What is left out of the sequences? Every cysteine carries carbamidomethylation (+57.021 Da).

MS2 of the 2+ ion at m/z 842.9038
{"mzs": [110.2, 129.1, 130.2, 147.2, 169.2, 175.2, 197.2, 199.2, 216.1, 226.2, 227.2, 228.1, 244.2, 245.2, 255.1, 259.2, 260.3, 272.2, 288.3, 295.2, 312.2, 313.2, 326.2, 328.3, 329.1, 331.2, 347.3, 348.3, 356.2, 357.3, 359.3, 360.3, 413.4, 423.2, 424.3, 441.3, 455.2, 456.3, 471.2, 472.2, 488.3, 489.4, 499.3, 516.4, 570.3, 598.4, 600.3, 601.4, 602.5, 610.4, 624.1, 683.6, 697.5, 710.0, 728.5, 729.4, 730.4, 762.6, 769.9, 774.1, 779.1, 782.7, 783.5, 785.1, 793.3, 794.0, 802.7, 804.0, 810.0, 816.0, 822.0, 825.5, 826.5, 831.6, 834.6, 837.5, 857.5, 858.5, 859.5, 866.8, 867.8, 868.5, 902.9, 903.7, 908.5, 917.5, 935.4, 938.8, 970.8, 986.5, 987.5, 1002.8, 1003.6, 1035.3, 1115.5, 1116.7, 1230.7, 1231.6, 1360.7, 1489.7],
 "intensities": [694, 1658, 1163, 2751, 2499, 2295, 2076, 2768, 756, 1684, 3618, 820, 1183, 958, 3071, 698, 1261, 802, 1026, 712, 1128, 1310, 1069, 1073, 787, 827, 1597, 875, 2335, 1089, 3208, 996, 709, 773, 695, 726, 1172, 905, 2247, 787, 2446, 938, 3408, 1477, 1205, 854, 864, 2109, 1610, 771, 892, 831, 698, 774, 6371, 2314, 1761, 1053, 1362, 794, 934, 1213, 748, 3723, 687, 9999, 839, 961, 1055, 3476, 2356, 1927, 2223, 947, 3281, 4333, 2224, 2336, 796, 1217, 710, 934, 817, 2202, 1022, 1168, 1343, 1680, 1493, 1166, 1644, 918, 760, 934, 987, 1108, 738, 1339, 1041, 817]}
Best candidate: VPEEDEEQQLEALR (0.99)
Mods: none; Formula: C70H113N19O29; Theoretical neutral mass: 1683.7952 Da; Mass error: -1.3 ppm; Matched intensity: 17%; Cleavages seen: 12 of 13; Precursor neutral mass: 1683.793 Da; Order not fixed by the main ion series: none
Peak assignments:
  169.2 a2
  175.2 y1
  197.2 b2
  288.3 y2
  326.2 b3
  359.3 y3
  360.3 y3 13C
  455.2 b4
  488.3 y4
  489.4 y4 13C
  570.3 b5
  601.4 y5
  793.3 y13++
  857.5 y7
  986.5 y8
  1115.5 y9
  1230.7 y10

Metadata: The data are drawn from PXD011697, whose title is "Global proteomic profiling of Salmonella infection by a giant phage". Sample conditions: organism: Salmonella enterica serovar Typhimurium; material: cells; medium: M9CA medium with glucose. The digesting enzyme was trypsin. Instrument of acquisition: Orbitrap Fusion Lumos. Fragment tolerance: 0.5 m/z.